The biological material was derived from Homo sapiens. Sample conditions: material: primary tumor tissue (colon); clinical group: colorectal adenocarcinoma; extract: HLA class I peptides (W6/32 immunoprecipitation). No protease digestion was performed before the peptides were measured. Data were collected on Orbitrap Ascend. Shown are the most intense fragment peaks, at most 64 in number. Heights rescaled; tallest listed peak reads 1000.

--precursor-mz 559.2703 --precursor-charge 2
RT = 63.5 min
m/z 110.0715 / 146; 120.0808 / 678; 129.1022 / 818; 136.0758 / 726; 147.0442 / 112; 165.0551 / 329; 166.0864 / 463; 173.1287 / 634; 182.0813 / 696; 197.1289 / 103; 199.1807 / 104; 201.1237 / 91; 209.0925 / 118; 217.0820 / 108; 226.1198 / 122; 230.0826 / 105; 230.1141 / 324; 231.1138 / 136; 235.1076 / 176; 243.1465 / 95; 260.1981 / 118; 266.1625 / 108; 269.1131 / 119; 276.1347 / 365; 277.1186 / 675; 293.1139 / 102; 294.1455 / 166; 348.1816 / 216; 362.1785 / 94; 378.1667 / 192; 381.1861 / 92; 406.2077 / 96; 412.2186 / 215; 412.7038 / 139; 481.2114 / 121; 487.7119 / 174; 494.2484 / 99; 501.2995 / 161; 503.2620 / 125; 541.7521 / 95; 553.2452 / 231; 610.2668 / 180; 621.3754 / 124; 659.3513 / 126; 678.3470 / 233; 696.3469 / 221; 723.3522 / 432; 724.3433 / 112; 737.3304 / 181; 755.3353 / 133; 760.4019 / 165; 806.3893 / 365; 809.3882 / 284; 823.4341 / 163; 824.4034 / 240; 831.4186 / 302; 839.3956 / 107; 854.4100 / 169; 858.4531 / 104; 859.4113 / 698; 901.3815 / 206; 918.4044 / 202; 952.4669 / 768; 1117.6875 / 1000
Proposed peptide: NKYM(ox)GLTQF
Confidence in the match: 99%
Modifications: oxidation on M4
Elemental formula: C50H76N12O15S
Calculated mass: 1116.5274 Da
Precursor error: -1.2 ppm
Intensity explained: 39%
Backbone bonds with an ion: 7 of 8
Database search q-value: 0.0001
Source protein: Hypoxia-inducible factor 1-alpha (HIF1A, Q16665)
Protein positions: 117-125
Protein's organism: Homo sapiens
Measured neutral mass: 1116.526 Da
Order not shown by the fragments: N1-K2
Annotated peaks:
m/z 110.0715 / 146 [?]; 120.0808 / 678 [imm. F]; 129.1022 / 818 [?]; 136.0758 / 726 [imm. Y]; 147.0442 / 112 [?]; 165.0551 / 329 [?]; 166.0864 / 463 [y1]; 173.1287 / 634 [?]; 182.0813 / 696 [?]; 197.1289 / 103 [?]; 199.1807 / 104 [?]; 201.1237 / 91 [?]; 209.0925 / 118 [?]; 217.0820 / 108 [?]; 226.1198 / 122 [b2-17]; 230.0826 / 105 [?]; 230.1141 / 324 [?]; 231.1138 / 136 [?]; 235.1076 / 176 [?]; 243.1465 / 95 [b2]; 260.1981 / 118 [?]; 266.1625 / 108 [?]; 269.1131 / 119 [?]; 276.1347 / 365 [y2-18]; 277.1186 / 675 [y2-17]; 293.1139 / 102 [?]; 294.1455 / 166 [y2]; 348.1816 / 216 [?]; 362.1785 / 94 [b6^2+]; 378.1667 / 192 [y3-17]; 381.1861 / 92 [?]; 406.2077 / 96 [b3]; 412.2186 / 215 [?]; 412.7038 / 139 [b7^2+]; 481.2114 / 121 [YM(ox)GL internal]; 487.7119 / 174 [?]; 494.2484 / 99 [?]; 501.2995 / 161 [?]; 503.2620 / 125 [?]; 541.7521 / 95 [?]; 553.2452 / 231 [b4]; 610.2668 / 180 [b5]; 621.3754 / 124 [?]; 659.3513 / 126 [b6-64]; 678.3470 / 233 [?]; 696.3469 / 221 [?]; 723.3522 / 432 [b6]; 724.3433 / 112 [?]; 737.3304 / 181 [?]; 755.3353 / 133 [?]; 760.4019 / 165 [b7-64]; 806.3893 / 365 [b7-18]; 809.3882 / 284 [?]; 823.4341 / 163 [?]; 824.4034 / 240 [b7]; 831.4186 / 302 [?]; 839.3956 / 107 [?]; 854.4100 / 169 [?]; 858.4531 / 104 [?]; 859.4113 / 698 [?]; 901.3815 / 206 [?]; 918.4044 / 202 [?]; 952.4669 / 768 [b8]; 1117.6875 / 1000 [?]